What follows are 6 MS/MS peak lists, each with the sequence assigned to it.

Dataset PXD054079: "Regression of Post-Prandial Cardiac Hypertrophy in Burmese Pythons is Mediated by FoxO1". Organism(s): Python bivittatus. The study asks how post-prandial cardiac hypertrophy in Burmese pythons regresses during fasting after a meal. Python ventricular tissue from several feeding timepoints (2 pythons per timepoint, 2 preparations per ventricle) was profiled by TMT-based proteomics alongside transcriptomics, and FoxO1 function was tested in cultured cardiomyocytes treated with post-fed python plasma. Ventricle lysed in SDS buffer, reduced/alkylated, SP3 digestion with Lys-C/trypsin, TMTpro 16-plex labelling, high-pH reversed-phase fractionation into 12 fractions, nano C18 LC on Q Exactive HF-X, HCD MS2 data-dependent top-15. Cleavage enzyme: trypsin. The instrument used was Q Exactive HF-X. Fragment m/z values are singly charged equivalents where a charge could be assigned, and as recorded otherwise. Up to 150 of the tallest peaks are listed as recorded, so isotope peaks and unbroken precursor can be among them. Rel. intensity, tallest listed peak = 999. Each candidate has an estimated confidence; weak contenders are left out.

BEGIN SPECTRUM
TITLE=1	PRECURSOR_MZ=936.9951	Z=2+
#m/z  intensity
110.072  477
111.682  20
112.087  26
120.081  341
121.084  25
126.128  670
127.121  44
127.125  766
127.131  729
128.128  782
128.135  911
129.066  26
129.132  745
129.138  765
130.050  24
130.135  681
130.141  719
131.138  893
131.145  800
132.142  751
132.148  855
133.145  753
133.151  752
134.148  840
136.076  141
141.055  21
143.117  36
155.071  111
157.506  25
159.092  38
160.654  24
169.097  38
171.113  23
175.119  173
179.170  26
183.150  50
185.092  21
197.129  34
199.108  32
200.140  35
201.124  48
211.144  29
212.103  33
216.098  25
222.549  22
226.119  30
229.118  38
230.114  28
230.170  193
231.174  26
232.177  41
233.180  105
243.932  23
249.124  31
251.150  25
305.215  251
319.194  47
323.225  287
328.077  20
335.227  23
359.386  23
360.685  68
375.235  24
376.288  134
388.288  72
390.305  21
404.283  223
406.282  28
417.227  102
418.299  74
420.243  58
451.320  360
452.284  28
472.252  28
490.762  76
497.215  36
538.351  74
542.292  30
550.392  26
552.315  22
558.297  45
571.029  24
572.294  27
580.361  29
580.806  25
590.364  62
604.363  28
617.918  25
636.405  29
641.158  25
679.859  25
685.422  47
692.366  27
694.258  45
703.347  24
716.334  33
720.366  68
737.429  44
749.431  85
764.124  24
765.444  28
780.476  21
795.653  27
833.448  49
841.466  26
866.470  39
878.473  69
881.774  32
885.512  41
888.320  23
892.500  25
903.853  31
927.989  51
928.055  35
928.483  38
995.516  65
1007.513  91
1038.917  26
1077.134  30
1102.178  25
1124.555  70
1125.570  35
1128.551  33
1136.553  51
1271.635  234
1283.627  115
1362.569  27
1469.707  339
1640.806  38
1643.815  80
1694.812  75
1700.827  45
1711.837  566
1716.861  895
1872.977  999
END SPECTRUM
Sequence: [TMTpro]-VWFEEEFLNLSR
Estimated probability: 0.99
Molecular formula: C82[13C]7H130N18[15N]2O24 | Monoisotopic mass: 1871.9742 Da | Backbone bonds with an ion: 9 of 11 | Organism: Python bivittatus
Interpreted peaks: 175.119 -> y1 +R, 375.235 -> y3 +LS, 749.431 -> y6 +FLN, 878.473 -> y7 +E, 1007.513 -> y8 +E, 1136.553 -> y9 +E, 1283.627 -> y10 +F, 1469.707 -> y11 +W, 404.283 -> b1 +[TMTpro]-V, 590.364 -> b2 +W, 737.429 -> b3 +F, 866.470 -> b4 +E, 995.516 -> b5 +E, 1124.555 -> b6 +E, 1271.635 -> b7 +F, 472.252 -> y4-17, 376.288 -> a1, 927.989 -> p-18(2+), 1872.977 -> p, 112.087 -> imm(R-17), 120.081 -> imm(F), 159.092 -> imm(W), 305.215 -> tag ion, 126.128 -> reporter ion, 127.121 -> reporter ion, 127.125 -> reporter ion, 127.131 -> reporter ion, 128.128 -> reporter ion, 128.135 -> reporter ion, 129.132 -> reporter ion, 129.138 -> reporter ion, 130.135 -> reporter ion, 130.141 -> reporter ion, 131.138 -> reporter ion, 131.145 -> reporter ion, 132.142 -> reporter ion, 132.148 -> reporter ion, 133.145 -> reporter ion, 133.151 -> reporter ion, 134.148 -> reporter ion, 121.084 -> imm(F)+i, 928.483 -> p-18(2+)+i

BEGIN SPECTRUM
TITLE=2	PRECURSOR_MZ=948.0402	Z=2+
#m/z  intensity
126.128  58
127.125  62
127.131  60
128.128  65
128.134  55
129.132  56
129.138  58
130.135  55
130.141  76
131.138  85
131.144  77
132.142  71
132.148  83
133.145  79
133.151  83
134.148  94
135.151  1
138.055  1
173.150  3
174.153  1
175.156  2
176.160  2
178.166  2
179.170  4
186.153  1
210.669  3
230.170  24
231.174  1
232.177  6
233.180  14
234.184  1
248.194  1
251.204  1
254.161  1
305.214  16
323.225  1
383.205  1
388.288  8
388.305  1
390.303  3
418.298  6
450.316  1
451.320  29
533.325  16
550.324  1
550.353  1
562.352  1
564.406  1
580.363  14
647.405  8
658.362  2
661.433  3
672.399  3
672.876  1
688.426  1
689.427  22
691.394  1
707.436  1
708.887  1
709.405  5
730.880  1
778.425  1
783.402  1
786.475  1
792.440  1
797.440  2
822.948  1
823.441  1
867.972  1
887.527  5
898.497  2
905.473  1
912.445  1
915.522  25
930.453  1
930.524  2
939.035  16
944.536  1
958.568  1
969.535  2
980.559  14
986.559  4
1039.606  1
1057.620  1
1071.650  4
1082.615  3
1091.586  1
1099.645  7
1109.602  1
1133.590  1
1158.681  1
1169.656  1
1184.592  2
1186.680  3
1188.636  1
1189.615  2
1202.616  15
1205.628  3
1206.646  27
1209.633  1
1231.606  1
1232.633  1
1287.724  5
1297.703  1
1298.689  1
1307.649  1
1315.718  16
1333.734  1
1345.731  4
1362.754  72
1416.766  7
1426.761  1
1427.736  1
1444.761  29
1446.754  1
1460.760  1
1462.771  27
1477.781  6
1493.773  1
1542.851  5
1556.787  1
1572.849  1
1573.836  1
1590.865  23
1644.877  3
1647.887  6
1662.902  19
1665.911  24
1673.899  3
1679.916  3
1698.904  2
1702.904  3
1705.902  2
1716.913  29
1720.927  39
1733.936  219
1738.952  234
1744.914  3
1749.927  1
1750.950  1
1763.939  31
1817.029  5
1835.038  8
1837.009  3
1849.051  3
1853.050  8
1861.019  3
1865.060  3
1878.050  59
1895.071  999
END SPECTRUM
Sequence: [TMTpro]-IDRPEAISEEK[TMTpro]
Estimated probability: 0.90
Molecular formula: C70[13C]14H141N17[15N]4O27 | Monoisotopic mass: 1894.0657 Da | Backbone bonds with an ion: 10 of 10 | Organism: Python bivittatus
Interpreted peaks: 451.320 -> y1 +K[TMTpro], 580.363 -> y2 +E, 709.405 -> y3 +E, 980.559 -> y6 +AIS, 1109.602 -> y7 +E, 1206.646 -> y8 +P, 1362.754 -> y9 +R, 1477.781 -> y10 +D, 418.298 -> b1 +[TMTpro]-I, 533.325 -> b2 +D, 689.427 -> b3 +R, 786.475 -> b4 +P, 915.522 -> b5 +E, 986.559 -> b6 +A, 1099.645 -> b7 +I, 550.324 -> b7(2+), 1186.680 -> b8 +S, 1315.718 -> b9 +E, 658.362 -> b9(2+), 1444.761 -> b10 +E, 562.352 -> y2-18, 691.394 -> y3-18, 778.425 -> y4-18, 1091.586 -> y7-18, 1188.636 -> y8-18, 1345.731 -> y9-17, 672.876 -> y9-18(2+), 1460.760 -> y10-17, 730.880 -> y10-17(2+), 672.399 -> b3-17, 898.497 -> b5-17, 969.535 -> b6-17, 1082.615 -> b7-17, 1169.656 -> b8-17, 1297.703 -> b9-18, 1298.689 -> b9-17, 1426.761 -> b10-18, 1427.736 -> b10-17, 390.303 -> a1, 661.433 -> a3, 887.527 -> a5, 958.568 -> a6, 1071.650 -> a7, 1158.681 -> a8, 1287.724 -> a9, 1416.766 -> a10, 939.035 -> p-18(2+), 1895.071 -> p, 305.214 -> tag ion, 126.128 -> reporter ion, 127.125 -> reporter ion, 127.131 -> reporter ion, 128.128 -> reporter ion, 128.134 -> reporter ion, 129.132 -> reporter ion, 129.138 -> reporter ion, 130.135 -> reporter ion, 130.141 -> reporter ion, 131.138 -> reporter ion, 131.144 -> reporter ion, 132.142 -> reporter ion, 132.148 -> reporter ion, 133.145 -> reporter ion, 133.151 -> reporter ion, 134.148 -> reporter ion, 135.151 -> reporter ion

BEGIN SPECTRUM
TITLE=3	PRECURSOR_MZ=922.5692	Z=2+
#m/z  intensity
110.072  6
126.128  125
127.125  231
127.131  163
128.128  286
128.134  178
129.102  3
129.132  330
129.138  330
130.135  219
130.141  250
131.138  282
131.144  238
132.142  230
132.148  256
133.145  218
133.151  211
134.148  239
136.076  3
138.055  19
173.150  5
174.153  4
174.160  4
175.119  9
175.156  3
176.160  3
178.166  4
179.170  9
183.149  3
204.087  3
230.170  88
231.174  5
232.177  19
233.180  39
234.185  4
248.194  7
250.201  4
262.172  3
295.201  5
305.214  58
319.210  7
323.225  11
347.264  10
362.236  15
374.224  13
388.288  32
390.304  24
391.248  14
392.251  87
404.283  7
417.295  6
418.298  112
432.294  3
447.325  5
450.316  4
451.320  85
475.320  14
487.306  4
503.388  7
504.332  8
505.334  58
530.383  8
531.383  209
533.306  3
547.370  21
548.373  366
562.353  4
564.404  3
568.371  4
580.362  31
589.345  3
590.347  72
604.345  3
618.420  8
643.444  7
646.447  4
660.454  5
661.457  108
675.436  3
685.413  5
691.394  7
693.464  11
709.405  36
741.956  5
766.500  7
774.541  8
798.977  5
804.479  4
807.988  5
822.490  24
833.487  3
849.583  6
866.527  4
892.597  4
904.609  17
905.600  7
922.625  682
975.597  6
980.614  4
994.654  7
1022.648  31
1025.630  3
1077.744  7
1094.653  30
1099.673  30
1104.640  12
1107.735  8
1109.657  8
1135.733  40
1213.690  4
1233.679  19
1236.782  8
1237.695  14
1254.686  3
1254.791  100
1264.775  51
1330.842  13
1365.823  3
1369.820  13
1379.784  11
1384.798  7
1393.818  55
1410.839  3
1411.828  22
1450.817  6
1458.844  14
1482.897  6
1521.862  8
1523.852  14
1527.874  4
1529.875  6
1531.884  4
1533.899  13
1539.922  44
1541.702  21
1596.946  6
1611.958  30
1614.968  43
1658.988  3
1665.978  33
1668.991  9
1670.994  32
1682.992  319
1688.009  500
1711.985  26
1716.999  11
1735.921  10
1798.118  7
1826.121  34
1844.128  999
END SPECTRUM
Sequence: [TMTpro]-GLDK[TMTpro]LEEK[TMTpro]
Estimated probability: 0.90
Molecular formula: C64[13C]21H145N13[15N]6O24 | Monoisotopic mass: 1843.1236 Da | Backbone bonds with an ion: 7 of 7
Interpreted peaks: 451.320 -> y1 +K[TMTpro], 580.362 -> y2 +E, 709.405 -> y3 +E, 822.490 -> y4 +L, 1254.791 -> y5 +K[TMTpro], 1369.820 -> y6 +D, 685.413 -> y6(2+), 1482.897 -> y7 +L, 741.956 -> y7(2+), 362.236 -> b1 +[TMTpro]-G, 475.320 -> b2 +L, 590.347 -> b3 +D, 1022.648 -> b4 +K[TMTpro], 1135.733 -> b5 +L, 568.371 -> b5(2+), 1264.775 -> b6 +E, 1393.818 -> b7 +E, 691.394 -> y3-18, 804.479 -> y4-18, 1236.782 -> y5-18, 447.325 -> a2, 562.353 -> a3, 994.654 -> a4, 1107.735 -> a5, 1365.823 -> a7, 1844.128 -> p, 305.214 -> tag ion, 126.128 -> reporter ion, 127.125 -> reporter ion, 127.131 -> reporter ion, 128.128 -> reporter ion, 128.134 -> reporter ion, 129.132 -> reporter ion, 129.138 -> reporter ion, 130.135 -> reporter ion, 130.141 -> reporter ion, 131.138 -> reporter ion, 131.144 -> reporter ion, 132.142 -> reporter ion, 132.148 -> reporter ion, 133.145 -> reporter ion, 133.151 -> reporter ion, 134.148 -> reporter ion

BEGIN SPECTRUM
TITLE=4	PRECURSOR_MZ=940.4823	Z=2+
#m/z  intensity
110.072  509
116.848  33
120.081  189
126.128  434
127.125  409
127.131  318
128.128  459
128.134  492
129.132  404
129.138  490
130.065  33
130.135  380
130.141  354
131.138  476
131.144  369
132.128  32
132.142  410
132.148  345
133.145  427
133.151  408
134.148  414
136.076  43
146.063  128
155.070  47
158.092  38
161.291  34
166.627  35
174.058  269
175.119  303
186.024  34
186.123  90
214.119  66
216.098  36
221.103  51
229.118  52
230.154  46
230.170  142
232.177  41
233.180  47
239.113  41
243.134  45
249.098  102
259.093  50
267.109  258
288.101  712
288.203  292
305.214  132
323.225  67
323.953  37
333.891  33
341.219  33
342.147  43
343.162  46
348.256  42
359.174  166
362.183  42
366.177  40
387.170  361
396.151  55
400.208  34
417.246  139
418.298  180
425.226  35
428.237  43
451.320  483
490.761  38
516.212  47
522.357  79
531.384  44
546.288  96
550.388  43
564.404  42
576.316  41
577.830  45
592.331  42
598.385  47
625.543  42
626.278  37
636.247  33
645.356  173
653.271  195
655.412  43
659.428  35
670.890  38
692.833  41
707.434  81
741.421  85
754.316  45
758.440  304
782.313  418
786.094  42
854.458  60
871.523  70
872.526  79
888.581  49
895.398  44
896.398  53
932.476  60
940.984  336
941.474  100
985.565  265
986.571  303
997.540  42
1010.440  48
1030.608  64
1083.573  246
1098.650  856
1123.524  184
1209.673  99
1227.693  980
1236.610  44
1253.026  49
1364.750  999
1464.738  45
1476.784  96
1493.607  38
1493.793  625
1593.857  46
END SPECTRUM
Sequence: [Acetyl]-MNVEHEINLLVEEIR
Estimated probability: 0.99
Molecular formula: C81H134N22O27S | Monoisotopic mass: 1878.9509 Da | Backbone bonds with an ion: 14 of 14 | Organism: Python bivittatus
Interpreted peaks: 175.119 -> y1 +R, 288.203 -> y2 +I, 417.246 -> y3 +E, 546.288 -> y4 +E, 645.356 -> y5 +V, 758.440 -> y6 +L, 871.523 -> y7 +L, 985.565 -> y8 +N, 1098.650 -> y9 +I, 1227.693 -> y10 +E, 1364.750 -> y11 +H, 1493.793 -> y12 +E, 174.058 -> b1 +[Acetyl]-M, 288.101 -> b2 +N, 387.170 -> b3 +V, 516.212 -> b4 +E, 653.271 -> b5 +H, 782.313 -> b6 +E, 895.398 -> b7 +I, 158.092 -> y1-17, 1209.673 -> y10-18, 636.247 -> b5-17, 146.063 -> a1, 359.174 -> a3, 754.316 -> a6, 186.123 -> internal NV-28, 214.119 -> internal NV, 229.118 -> internal VE, 239.113 -> internal EH-28, 243.134 -> internal EI, 249.098 -> internal EH-18, 259.093 -> internal EE, 267.109 -> internal EH, 341.219 -> internal INL, 343.162 -> internal NVE, 366.177 -> internal VEH, 396.151 -> internal EHE, 110.072 -> imm(H), 126.128 -> reporter ion, 127.125 -> reporter ion, 127.131 -> reporter ion, 128.128 -> reporter ion, 128.134 -> reporter ion, 129.132 -> reporter ion, 129.138 -> reporter ion, 130.135 -> reporter ion, 130.141 -> reporter ion, 131.138 -> reporter ion, 131.144 -> reporter ion, 132.142 -> reporter ion, 132.148 -> reporter ion, 133.145 -> reporter ion, 133.151 -> reporter ion, 134.148 -> reporter ion, 986.571 -> y8+i

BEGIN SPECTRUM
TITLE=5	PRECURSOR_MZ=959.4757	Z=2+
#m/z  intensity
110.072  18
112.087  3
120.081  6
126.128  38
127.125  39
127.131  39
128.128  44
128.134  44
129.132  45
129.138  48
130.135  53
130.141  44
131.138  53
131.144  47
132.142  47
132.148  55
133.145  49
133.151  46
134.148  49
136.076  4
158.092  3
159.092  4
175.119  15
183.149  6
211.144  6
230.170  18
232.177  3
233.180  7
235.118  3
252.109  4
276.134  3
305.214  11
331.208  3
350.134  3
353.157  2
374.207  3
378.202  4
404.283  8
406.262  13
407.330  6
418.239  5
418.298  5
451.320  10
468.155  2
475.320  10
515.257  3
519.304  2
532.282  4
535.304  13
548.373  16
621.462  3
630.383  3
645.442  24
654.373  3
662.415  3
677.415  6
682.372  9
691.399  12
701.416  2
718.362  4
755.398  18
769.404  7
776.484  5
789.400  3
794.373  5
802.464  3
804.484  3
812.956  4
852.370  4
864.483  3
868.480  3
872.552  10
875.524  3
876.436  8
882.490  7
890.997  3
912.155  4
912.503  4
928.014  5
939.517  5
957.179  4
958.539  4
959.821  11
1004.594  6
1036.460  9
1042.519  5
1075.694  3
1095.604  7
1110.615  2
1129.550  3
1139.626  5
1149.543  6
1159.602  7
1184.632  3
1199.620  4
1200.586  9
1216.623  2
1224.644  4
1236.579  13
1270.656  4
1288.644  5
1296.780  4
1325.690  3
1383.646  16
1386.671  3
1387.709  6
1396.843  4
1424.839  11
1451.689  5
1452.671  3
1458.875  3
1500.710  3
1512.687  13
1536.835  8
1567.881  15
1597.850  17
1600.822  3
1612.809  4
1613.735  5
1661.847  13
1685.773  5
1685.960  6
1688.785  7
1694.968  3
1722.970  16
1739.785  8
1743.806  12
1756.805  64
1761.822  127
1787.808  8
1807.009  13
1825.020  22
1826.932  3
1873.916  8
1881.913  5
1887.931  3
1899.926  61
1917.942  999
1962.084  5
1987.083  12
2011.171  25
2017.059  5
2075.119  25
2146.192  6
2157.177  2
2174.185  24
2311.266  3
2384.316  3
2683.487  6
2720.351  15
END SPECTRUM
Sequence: [TMTpro]-TEFSLC[Carbamidomethyl]SAWNSGVR
Estimated probability: 0.90
Molecular formula: C77[13C]7H129N21[15N]2O26S | Monoisotopic mass: 1916.9375 Da | Backbone bonds with an ion: 12 of 13 | Organism: Python bivittatus
Interpreted peaks: 175.119 -> y1 +R, 331.208 -> y3 +GV, 418.239 -> y4 +S, 532.282 -> y5 +N, 718.362 -> y6 +W, 789.400 -> y7 +A, 876.436 -> y8 +S, 1036.460 -> y9 +C[Carbamidomethyl], 1149.543 -> y10 +L, 1236.579 -> y11 +S, 1383.646 -> y12 +F, 1512.687 -> y13 +E, 406.262 -> b1 +[TMTpro]-T, 535.304 -> b2 +E, 682.372 -> b3 +F, 769.404 -> b4 +S, 882.490 -> b5 +L, 1042.519 -> b6 +C[Carbamidomethyl], 1129.550 -> b7 +S, 1200.586 -> b8 +A, 1386.671 -> b9 +W, 1500.710 -> b10 +N, 158.092 -> y1-17, 515.257 -> y5-17, 864.483 -> b5-18, 654.373 -> a3, 1917.942 -> p, 112.087 -> imm(R-17), 120.081 -> imm(F), 159.092 -> imm(W), 305.214 -> tag ion, 126.128 -> reporter ion, 127.125 -> reporter ion, 127.131 -> reporter ion, 128.128 -> reporter ion, 128.134 -> reporter ion, 129.132 -> reporter ion, 129.138 -> reporter ion, 130.135 -> reporter ion, 130.141 -> reporter ion, 131.138 -> reporter ion, 131.144 -> reporter ion, 132.142 -> reporter ion, 132.148 -> reporter ion, 133.145 -> reporter ion, 133.151 -> reporter ion, 134.148 -> reporter ion

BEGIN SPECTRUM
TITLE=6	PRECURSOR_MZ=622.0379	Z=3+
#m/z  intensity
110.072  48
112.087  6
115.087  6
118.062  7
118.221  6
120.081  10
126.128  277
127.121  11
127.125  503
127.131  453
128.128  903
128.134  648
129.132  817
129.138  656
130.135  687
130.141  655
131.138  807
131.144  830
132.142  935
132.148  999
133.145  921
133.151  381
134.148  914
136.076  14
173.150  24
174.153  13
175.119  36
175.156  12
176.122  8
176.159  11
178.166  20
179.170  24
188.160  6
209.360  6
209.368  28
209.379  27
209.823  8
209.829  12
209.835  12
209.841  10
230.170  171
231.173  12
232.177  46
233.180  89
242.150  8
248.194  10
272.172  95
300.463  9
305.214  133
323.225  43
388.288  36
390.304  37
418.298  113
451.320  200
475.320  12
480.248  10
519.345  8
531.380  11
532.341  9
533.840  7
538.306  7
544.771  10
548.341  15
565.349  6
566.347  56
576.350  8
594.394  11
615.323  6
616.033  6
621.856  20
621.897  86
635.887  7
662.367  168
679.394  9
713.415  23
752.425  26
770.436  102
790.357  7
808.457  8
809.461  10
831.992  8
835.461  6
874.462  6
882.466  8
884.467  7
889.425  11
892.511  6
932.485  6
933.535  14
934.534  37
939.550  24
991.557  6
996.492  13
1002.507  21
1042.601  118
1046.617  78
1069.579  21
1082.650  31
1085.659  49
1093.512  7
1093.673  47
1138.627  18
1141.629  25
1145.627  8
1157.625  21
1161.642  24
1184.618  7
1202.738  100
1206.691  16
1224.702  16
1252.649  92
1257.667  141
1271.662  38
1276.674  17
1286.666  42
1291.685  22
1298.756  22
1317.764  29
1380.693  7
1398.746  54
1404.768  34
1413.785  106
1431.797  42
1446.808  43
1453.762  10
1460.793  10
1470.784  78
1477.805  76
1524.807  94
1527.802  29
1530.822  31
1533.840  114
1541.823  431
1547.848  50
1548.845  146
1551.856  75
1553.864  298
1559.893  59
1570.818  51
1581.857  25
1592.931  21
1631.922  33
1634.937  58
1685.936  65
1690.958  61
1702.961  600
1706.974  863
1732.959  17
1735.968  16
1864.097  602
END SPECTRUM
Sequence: [TMTpro]-LEDK[TMTpro]GFDK[TMTpro]
Estimated probability: 0.90
Molecular formula: C66[13C]21H141N13[15N]6O24 | Monoisotopic mass: 1863.0923 Da | Backbone bonds with an ion: 7 of 7 | Organism: Python bivittatus
Interpreted peaks: 451.320 -> y1 +K[TMTpro], 566.347 -> y2 +D, 713.415 -> y3 +F, 770.436 -> y4 +G, 1202.738 -> y5 +K[TMTpro], 1317.764 -> y6 +D, 1446.808 -> y7 +E, 418.298 -> b1 +[TMTpro]-L, 662.367 -> b3 +ED, 576.350 -> b5(2+) +K[TMTpro]G, 1298.756 -> b6 +F, 1413.785 -> b7 +D, 548.341 -> y2-18, 752.425 -> y4-18, 390.304 -> a1, 519.345 -> a2, 616.033 -> p-18(3+), 1864.097 -> p, 120.081 -> imm(F), 305.214 -> tag ion, 126.128 -> reporter ion, 127.121 -> reporter ion, 127.125 -> reporter ion, 127.131 -> reporter ion, 128.128 -> reporter ion, 128.134 -> reporter ion, 129.132 -> reporter ion, 129.138 -> reporter ion, 130.135 -> reporter ion, 130.141 -> reporter ion, 131.138 -> reporter ion, 131.144 -> reporter ion, 132.142 -> reporter ion, 132.148 -> reporter ion, 133.145 -> reporter ion, 133.151 -> reporter ion, 134.148 -> reporter ion